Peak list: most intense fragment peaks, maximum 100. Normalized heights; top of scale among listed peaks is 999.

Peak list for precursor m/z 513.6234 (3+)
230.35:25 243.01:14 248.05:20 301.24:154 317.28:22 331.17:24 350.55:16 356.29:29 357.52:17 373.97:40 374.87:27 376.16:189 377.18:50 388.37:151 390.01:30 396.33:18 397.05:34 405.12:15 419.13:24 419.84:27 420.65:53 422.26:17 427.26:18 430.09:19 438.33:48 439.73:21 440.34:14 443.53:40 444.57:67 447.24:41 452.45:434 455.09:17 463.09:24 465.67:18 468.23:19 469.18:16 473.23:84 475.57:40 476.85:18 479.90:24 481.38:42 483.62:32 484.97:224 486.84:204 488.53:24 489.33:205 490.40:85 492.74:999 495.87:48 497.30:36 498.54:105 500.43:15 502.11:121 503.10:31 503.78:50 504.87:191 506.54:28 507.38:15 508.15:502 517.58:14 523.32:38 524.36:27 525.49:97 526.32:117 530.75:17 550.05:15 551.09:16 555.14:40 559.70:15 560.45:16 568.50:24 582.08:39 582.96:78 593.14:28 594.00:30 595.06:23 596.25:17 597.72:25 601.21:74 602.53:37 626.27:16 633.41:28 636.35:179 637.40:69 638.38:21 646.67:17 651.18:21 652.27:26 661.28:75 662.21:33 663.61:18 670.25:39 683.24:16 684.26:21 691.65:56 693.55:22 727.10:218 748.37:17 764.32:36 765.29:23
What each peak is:
| m/z | ion |
|---|---|
| 376.16 | y1 |
| 489.33 | y2 |
| 636.35 | y3 |
| 661.28 | b3 |
| 452.45 | b5++ |
| 388.37 | b4++ or y7+++ |
| 490.40 | y2 13C |
| 637.40 | y3 13C |
| 662.21 | b3 13C |
Best match: (tmt)-FM(ox)HNQFLK(tmt)
Confidence: 0.99
Modified residues: a TMT 6/10/11-plex tag on the N-terminus, oxidation on M2 and a TMT 6/10/11-plex tag on K8
Calculated mass: 1537.8481 Da
Backbone bonds with an ion: 4 of 7
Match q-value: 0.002
Neutral mass: 1537.848 Da

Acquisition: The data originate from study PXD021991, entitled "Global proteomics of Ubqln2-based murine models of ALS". The study's record names Homo sapiens and Mus musculus. Conditions of this sample: material: hippocampus; tmt channels: Ubqln2 knockout and wild type littermates mixed; method: TMT10-plex SPS-MS3, Orbitrap Fusion; fraction: 10. Digestion was done with trypsin. The fragmentation method was CID. Fragments were measured at unit resolution, so match them within 0.5 m/z.